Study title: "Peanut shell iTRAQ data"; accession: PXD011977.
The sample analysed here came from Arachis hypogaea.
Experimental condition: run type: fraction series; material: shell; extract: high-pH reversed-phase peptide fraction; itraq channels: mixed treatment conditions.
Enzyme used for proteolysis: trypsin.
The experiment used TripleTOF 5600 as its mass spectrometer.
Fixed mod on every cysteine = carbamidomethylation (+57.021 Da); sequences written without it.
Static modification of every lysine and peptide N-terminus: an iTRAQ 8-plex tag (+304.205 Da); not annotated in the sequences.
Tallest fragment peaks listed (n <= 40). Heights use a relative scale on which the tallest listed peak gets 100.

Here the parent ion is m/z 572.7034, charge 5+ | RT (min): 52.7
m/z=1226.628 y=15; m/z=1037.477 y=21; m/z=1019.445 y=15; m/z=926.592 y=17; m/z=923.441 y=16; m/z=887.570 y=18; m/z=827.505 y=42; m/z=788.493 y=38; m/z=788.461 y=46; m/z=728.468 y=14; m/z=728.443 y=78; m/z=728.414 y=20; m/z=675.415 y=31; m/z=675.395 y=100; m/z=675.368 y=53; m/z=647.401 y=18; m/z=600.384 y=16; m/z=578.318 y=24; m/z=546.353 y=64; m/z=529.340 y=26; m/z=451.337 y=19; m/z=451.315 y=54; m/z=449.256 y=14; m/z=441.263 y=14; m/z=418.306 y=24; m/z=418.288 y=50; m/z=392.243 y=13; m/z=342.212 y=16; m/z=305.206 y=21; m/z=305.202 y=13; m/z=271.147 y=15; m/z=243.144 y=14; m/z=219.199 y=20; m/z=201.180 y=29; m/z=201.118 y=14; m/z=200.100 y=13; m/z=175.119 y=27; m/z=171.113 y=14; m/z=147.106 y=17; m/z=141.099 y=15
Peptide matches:
* SGETEDNFIADLSVGLASGQIK, probability 60%
Observed mass: 2858.481 Da
Interpreted peaks: y1 (451.32), b3 (578.32), b7 (1037.48), b6 (923.44), b7-H2O (1019.45), b1 (392.24)